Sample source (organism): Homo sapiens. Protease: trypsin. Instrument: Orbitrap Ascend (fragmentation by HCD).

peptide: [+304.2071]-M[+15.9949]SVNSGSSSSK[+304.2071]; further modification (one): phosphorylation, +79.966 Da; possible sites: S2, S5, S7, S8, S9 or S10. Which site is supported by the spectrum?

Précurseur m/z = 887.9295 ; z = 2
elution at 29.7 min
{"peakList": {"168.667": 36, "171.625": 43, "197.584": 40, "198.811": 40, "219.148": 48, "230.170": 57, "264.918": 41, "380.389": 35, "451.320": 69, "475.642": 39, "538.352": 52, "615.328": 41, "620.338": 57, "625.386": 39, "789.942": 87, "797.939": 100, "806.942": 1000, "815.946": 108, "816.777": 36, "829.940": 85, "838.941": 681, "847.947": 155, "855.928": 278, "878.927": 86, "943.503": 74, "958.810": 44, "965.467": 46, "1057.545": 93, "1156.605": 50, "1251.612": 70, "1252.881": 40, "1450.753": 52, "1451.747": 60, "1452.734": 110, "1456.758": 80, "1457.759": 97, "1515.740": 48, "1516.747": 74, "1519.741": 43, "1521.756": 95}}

The modification is assigned to S2: [+304.2071]-M[+15.9949]S[+79.9663]VNSGSSSSK[+304.2071]. Judged by y7+ at 943.503, y8+ at 1057.545 and y9+ at 1156.605, the fit is to S2 and not to S5. y7+ at 943.503, y8+ at 1057.545 and y9+ at 1156.605 can be explained by S2 but not by S7. Modification at S2 explains y7+ at 943.503, y8+ at 1057.545 and y9+ at 1156.605; modification at S8 does not.

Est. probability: 0.99
Assignments: y1+ = 451.320, y2+ = 538.352, y3+ = 625.386, y7+ = 943.503, y8+ = 1057.545, y9+ = 1156.605, b3-H3PO4+ = 620.338, b7-H3PO4+ = 965.467, p-H3PO4++ = 838.941, p-CH4SO++ = 855.928, p-H2O++ = 878.927